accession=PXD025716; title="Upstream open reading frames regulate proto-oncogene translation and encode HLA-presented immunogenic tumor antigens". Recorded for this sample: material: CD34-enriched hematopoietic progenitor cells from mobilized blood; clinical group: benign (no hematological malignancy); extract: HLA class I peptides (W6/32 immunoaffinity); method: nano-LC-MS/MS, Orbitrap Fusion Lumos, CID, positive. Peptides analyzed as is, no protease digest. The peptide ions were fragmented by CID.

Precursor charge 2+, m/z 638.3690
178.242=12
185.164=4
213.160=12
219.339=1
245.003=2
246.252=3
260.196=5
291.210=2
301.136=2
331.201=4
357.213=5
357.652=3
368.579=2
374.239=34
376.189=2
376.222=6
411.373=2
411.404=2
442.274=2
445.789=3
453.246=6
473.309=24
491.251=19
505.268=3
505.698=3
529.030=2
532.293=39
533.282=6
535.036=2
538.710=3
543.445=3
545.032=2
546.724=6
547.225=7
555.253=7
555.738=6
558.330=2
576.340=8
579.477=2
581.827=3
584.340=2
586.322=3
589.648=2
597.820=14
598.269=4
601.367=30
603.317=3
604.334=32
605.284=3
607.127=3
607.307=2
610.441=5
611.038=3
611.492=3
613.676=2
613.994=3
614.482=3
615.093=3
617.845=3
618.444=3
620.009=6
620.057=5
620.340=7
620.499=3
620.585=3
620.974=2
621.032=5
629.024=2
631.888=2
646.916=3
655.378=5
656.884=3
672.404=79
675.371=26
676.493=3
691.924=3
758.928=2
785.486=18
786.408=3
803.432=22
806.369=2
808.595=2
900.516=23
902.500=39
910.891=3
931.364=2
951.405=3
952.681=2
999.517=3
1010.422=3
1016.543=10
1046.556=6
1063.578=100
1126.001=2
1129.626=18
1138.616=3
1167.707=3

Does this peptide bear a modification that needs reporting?
No.

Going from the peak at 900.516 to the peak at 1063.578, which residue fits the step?
The observed gap, 163.062, agrees with the residue mass of tyrosine (Y), 163.063.

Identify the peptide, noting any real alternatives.
IVYDIAQVNLK
Certainty: 99%

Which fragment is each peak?
y2 (260.196), y3 (374.239), y4 (473.309), y5 (601.367), y6 (672.404), y7 (785.486), y8 (900.516), y9 (1063.578), y9 2+ (532.293), y10 2+ (581.827), b2 (213.160), b3 (376.222), b4 (491.251), b5 (604.334), b6 (675.371), b7 (803.432), b8 (902.500), b9 (1016.543), b10 (1129.626), y3-NH3 (357.213), y5-NH3 (584.340), y6-NH3 (655.378), y9-NH3 (1046.556), b5-H2O (586.322), b7-NH3 (786.408), b9-NH3 (999.517), a2 (185.164), a5 (576.340)